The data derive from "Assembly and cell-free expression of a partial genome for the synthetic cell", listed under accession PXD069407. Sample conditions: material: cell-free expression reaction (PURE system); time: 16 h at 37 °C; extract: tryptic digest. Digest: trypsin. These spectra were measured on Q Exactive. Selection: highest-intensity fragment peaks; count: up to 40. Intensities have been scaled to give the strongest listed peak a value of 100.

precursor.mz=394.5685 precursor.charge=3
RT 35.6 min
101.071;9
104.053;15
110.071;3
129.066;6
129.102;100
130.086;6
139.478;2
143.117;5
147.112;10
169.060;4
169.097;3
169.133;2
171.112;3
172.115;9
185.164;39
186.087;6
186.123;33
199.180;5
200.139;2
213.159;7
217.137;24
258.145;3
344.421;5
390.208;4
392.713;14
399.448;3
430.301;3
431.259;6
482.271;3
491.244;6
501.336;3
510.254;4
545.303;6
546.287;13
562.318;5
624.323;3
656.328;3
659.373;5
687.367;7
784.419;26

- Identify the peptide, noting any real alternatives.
  VLGKPPVSEQK (high)

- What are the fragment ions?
  101.071 -> Q immonium | 129.102 -> y1-18 | 130.086 -> y1-17 | 147.112 -> y1 | 185.164 -> a2 | 213.159 -> b2 | 258.145 -> y2-17 | 392.713 -> y7^2+ | 491.244 -> y4 | 510.254 -> PPVSE internal | 687.367 -> y6 | 784.419 -> y7

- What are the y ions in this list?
  y1, y4, y6 and y7.

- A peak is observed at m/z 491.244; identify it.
  What appears at m/z 491.244 is y4, namely the last 4 residues (SEQK), charge 1+.

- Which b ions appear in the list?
  b2.